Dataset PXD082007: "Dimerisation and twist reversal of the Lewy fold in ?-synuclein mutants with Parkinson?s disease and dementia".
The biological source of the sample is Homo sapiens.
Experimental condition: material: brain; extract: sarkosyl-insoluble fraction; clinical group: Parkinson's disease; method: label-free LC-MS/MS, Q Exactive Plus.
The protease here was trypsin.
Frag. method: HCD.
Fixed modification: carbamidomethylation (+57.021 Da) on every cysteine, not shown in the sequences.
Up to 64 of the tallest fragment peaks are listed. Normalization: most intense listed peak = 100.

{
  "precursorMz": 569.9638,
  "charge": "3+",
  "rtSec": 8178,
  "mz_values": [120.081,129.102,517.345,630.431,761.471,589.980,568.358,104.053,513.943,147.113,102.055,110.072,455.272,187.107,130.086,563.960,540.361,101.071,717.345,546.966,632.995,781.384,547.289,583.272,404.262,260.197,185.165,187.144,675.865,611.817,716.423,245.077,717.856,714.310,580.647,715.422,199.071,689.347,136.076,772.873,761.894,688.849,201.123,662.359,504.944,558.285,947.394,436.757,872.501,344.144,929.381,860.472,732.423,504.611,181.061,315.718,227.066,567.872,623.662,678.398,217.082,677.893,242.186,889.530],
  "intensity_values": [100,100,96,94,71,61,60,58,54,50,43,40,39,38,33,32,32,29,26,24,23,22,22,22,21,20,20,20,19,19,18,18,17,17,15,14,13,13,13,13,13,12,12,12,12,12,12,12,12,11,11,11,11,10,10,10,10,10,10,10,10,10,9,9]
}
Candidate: EDLKDMSQMILRTK 0.99
Modifications: none
Error: +0.0 ppm
Matched intensity: 49%
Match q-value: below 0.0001
Protein's organism: Homo sapiens
Measured neutral mass: 1706.870 Da
Marked peaks: 101.071 (Imm-Q) | 102.055 (a1) | 104.053 (Imm-M) | 129.102 (y1-H2O) | 130.086 (y1-NH3) | 147.113 (y1) | 217.082 (a2) | 227.066 (b2-H2O) | 242.186 (internal-LK) | 245.077 (b2) | 315.718 (y5++) | 404.262 (y3) | 436.757 (y7-NH3++) | 517.345 (y4) | 563.960 (p-H2O+++) | 583.272 (b5-H2O) | 611.817 (y10++) | 630.431 (y5) | 675.865 (y11++) | 714.310 (b6-H2O) | 761.471 (y6) | 772.873 (b13-NH3++) | 781.384 (b13++) | 872.501 (y7-NH3) | 889.530 (y7)